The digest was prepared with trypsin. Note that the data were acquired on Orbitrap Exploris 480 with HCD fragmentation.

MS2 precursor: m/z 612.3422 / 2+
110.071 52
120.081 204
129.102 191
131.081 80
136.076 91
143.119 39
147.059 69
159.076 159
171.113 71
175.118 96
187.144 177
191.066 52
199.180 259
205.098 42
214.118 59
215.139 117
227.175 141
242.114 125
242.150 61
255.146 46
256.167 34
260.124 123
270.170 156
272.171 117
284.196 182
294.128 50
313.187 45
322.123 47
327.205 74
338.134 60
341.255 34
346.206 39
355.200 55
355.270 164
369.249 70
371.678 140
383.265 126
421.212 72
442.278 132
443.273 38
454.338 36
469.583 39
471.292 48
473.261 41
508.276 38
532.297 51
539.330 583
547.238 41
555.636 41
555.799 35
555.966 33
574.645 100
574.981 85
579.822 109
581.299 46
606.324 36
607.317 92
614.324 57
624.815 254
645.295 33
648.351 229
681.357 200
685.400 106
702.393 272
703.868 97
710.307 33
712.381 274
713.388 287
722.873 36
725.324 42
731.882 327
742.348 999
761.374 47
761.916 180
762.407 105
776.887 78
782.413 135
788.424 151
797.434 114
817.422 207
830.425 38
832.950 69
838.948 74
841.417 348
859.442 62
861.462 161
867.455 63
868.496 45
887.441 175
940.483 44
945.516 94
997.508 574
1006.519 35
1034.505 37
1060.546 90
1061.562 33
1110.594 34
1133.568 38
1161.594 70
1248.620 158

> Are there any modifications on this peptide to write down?
No, nothing to report.

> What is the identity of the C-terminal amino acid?
Arginine [R].

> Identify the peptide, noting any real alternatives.
LLGVVPMHAMR (confidence 99%)

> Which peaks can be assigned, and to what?
110.071: H immonium
175.118: y(1)
199.180: a(2)
227.175: b(2)
256.167: int(GVV)
284.196: b(3)
355.270: a(4)
369.249: int(LGVV)
371.678: y(6)++
383.265: b(4)
421.212: y(7)++
555.799: y(10)++
645.295: y(5)
725.324: y(6)-NH3
742.348: y(6)
841.417: y(7)
940.483: y(8)
997.508: y(9)
1110.594: y(10)

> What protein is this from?
Cytochrome B561 (Amuc_2130, B2UPR1), residues 146 to 156.

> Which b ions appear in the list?
b2, b3 and b4.

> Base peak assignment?
It is y(6) at m/z 742.348: the last 6 residues (PMHAMR), charge 1+.

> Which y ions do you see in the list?
y1, y5, y6, y7, y8, y9 and y10.